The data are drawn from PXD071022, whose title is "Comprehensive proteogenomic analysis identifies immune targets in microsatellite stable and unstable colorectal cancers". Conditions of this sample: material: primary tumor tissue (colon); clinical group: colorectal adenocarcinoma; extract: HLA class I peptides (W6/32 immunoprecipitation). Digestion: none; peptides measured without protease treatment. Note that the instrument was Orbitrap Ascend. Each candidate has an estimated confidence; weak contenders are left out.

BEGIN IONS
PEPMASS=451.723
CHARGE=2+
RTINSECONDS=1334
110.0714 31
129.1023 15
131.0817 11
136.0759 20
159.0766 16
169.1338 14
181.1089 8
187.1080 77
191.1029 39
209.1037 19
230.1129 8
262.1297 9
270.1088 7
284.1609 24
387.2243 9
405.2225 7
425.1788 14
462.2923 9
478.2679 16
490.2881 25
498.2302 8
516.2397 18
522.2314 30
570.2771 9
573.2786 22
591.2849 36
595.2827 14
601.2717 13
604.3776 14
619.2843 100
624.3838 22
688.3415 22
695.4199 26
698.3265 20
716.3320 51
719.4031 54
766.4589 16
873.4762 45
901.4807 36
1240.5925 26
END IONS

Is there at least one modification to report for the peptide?
None.

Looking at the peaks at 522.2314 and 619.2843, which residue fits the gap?
A residue mass of 97.0528, that of proline (P), matches the observed gap of 97.0529.

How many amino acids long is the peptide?
The peptide is 9 residues long.

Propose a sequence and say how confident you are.
DATHPPPPA
Conf.: 0.99

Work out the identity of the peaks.
- b6, 619.2843
- y2, 187.1080
- b7, 716.3320
- a6, 591.2849
- immonium H, 110.0714
- b5, 522.2314
- y3, 284.1609
- a7, 688.3415
- b7-H2O, 698.3265
- y5, 478.2679
- a2, 159.0766
- b4, 425.1788
- b6-H2O, 601.2717
- b3-H2O, 270.1088

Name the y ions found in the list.
y2, y3 and y5.

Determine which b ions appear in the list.
b4, b5, b6 and b7.